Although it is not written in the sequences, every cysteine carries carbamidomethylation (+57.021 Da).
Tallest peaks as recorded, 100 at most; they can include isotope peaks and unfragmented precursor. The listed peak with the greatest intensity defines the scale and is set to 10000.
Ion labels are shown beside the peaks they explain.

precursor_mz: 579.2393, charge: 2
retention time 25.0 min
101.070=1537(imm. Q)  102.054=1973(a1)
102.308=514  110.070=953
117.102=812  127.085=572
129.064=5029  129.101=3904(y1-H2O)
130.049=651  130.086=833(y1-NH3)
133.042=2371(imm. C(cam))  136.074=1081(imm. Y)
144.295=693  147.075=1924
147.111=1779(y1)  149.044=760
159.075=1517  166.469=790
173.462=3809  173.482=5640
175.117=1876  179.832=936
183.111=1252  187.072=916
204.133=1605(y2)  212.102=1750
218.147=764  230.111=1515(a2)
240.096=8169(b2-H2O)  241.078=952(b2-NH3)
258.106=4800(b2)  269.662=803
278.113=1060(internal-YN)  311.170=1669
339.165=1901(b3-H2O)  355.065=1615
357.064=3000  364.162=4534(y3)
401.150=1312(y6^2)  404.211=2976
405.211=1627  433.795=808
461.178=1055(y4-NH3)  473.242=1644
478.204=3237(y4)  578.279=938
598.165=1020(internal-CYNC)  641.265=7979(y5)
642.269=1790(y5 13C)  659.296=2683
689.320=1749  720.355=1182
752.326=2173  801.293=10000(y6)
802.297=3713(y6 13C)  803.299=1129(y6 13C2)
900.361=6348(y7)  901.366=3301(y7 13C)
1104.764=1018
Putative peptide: EQVCYNCGK (confidence 0.99)
Monoisotopic mass: 1156.4641 Da
Precursor error: -0.1 ppm
Bonds covered: 7 of 8
Species: Labeo rohita
Residues the ladder does not order: E1-Q2

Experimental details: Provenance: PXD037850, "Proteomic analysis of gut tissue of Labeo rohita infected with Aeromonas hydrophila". In terms of species, the sample is from Labeo rohita. Recorded for this sample: material: intestine tissue; treatment: vehicle (PBS injection); time: 48 hours post infection. Proteolysis was carried out with trypsin. The instrument in this experiment was Orbitrap Fusion; ions were fragmented by HCD.